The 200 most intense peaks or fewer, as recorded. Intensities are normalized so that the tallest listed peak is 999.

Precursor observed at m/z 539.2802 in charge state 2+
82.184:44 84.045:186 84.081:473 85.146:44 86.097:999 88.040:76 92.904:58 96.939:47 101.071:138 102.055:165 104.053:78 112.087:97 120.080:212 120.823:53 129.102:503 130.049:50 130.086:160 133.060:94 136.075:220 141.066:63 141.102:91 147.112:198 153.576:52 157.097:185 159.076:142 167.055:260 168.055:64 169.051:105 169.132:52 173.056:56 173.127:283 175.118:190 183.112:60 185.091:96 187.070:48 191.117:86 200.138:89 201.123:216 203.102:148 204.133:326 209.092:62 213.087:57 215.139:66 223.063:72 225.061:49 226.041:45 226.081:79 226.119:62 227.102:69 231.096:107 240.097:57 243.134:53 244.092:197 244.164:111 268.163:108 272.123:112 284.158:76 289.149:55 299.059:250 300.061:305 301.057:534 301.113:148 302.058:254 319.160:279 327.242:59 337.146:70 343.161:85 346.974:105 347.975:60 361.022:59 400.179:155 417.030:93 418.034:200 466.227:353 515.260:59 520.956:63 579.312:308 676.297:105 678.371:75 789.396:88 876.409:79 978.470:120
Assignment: VGDQVLFD[+57.0215]K, probability 75%
Peak assignments: 147.112 -> y1, 319.160 -> y2, 466.227 -> y3, 579.312 -> y4, 157.097 -> b2, 272.123 -> b3, 400.179 -> b4, 130.086 -> y1-NH3, 129.102 -> a2, 301.113 -> internal GDQ, 343.161 -> internal DQV, 84.045 -> imm(Q-NH3), 84.081 -> imm(K-NH3), 86.097 -> imm(L/I), 88.040 -> imm(D), 101.071 -> imm(Q), 120.080 -> imm(F)

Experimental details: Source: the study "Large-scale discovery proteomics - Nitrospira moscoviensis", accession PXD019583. The sample was sourced from Nitrospira moscoviensis. Experimental condition: run type: fraction series; strain: M-1; genome: NZ_CP011801.1; material: cells; medium: NOB mineral salts medium with nitrite; setting: membrane bioreactor, steady state; extract: soluble protein fraction, high pH reversed-phase fractionated; fraction: high pH fraction 2. For digestion, trypsin was used. Source instrument: Q Exactive.